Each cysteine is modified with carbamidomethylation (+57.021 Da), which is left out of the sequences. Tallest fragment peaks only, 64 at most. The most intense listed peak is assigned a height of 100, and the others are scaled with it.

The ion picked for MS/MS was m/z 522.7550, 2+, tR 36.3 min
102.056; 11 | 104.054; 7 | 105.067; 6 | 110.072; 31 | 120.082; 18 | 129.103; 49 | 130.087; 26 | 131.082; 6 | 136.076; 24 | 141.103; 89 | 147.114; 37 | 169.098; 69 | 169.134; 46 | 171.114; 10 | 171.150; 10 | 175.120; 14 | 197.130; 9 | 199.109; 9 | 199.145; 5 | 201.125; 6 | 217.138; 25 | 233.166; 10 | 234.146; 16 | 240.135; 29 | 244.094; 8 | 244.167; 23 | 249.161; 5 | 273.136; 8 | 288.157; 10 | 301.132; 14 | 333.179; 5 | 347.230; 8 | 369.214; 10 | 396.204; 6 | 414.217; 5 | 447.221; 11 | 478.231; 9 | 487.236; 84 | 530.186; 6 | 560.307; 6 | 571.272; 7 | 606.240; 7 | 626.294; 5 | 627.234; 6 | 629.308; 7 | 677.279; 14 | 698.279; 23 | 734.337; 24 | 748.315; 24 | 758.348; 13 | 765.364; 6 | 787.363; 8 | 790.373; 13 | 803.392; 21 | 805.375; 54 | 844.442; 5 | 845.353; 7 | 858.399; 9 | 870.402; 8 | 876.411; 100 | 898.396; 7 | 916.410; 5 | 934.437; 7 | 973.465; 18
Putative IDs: {"APAAYSDLSK + a sodium ion in place of a proton (+21.982 Da) (site open)": "strong, 90%"}
Observed mass: 1043.495 Da
Annotation:
102.056; 11 <?> | 104.054; 7 <?> | 105.067; 6 <?> | 110.072; 31 <?> | 120.082; 18 <?> | 129.103; 49 <y1-H2O> | 130.087; 26 <y1-NH3> | 131.082; 6 <?> | 136.076; 24 <immonium Y> | 141.103; 89 <a2> | 147.114; 37 <y1> | 169.098; 69 <b2> | 169.134; 46 <?> | 171.114; 10 <?> | 171.150; 10 <?> | 175.120; 14 <?> | 197.130; 9 <?> | 199.109; 9 <?> | 199.145; 5 <?> | 201.125; 6 <int(LS)> | 217.138; 25 <?> | 233.166; 10 <?> | 234.146; 16 <y2> | 240.135; 29 <b3> | 244.094; 8 <?> | 244.167; 23 <?> | 249.161; 5 <?> | 273.136; 8 <?> | 288.157; 10 <?> | 301.132; 14 <?> | 333.179; 5 <?> | 347.230; 8 <y3> | 369.214; 10 <?> | 396.204; 6 <?> | 414.217; 5 <?> | 447.221; 11 <?> | 478.231; 9 <y9-H2O(2+)> | 487.236; 84 <y9(2+)> | 530.186; 6 <?> | 560.307; 6 <?> | 571.272; 7 <y5> | 606.240; 7 <?> | 626.294; 5 <?> | 627.234; 6 <?> | 629.308; 7 <?> | 677.279; 14 <?> | 698.279; 23 <b7> | 734.337; 24 <y6> | 748.315; 24 <?> | 758.348; 13 <?> | 765.364; 6 <?> | 787.363; 8 <y7-H2O> | 790.373; 13 <?> | 803.392; 21 <?> | 805.375; 54 <y7> | 844.442; 5 <?> | 845.353; 7 <?> | 858.399; 9 <y8-H2O> | 870.402; 8 <a9> | 876.411; 100 <y8> | 898.396; 7 <b9> | 916.410; 5 <?> | 934.437; 7 <?> | 973.465; 18 <y9>

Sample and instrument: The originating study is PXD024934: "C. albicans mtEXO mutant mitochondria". Sample source (organism): Candida albicans. Sample details: material: isolated mitochondria; extract: FASP trypsin digest. Protein digestion was performed with trypsin. Spectra were acquired by HCD fragmentation; the instrument was LTQ Orbitrap Elite.